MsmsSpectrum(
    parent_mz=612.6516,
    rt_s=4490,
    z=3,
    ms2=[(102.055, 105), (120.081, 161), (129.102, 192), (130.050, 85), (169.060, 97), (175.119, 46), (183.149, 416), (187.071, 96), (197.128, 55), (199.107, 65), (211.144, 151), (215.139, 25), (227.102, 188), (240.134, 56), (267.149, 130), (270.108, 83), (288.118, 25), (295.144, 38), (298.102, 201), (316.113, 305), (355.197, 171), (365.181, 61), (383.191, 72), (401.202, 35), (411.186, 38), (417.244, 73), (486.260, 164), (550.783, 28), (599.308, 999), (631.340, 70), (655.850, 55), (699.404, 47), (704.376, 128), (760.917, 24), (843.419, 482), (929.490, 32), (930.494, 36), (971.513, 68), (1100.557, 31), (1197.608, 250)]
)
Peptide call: EGEIPIPEKPDVDLER (confident, 99%)
Mods: none; Monoisotopic mass: 1834.9313 Da; Explained intensity: 79%; Bonds covered: 11 of 15; Residues whose order the peaks leave open: E1-G2, P10-D11, V12-D13, L14-E15
Fragment annotation: 175.119 = y1 | 417.244 = y3 | 631.340 = y5 | 843.419 = y7 | 971.513 = y8 | 486.260 = y8²⁺ | 1100.557 = y9 | 550.783 = y9²⁺ | 1197.608 = y10 | 599.308 = y10²⁺ | 655.850 = y11²⁺ | 704.376 = y12²⁺ | 760.917 = y13²⁺ | 187.071 = b2 | 316.113 = b3 | 169.060 = b2-H2O | 298.102 = b3-H2O | 411.186 = b4-H2O | 102.055 = a1 | 288.118 = a3 | 183.149 = internal IP-CO | 199.107 = internal PE-CO | 211.144 = internal IP | 227.102 = internal PE | 355.197 = internal PEK

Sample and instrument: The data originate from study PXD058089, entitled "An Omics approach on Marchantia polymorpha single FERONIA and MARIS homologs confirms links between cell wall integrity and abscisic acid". This sample is of Marchantia polymorpha origin. Experimental condition: run type: fraction series; material: thallus with rhizoids; pooled conditions: Tak-1, Tak-2, Mpfer-1, Mpmri-1; extract: strong cation exchange fractionation; fraction: SCX fraction 5. Proteolysis was carried out with trypsin. The instrument in this experiment was Q Exactive Plus; ions were fragmented by HCD.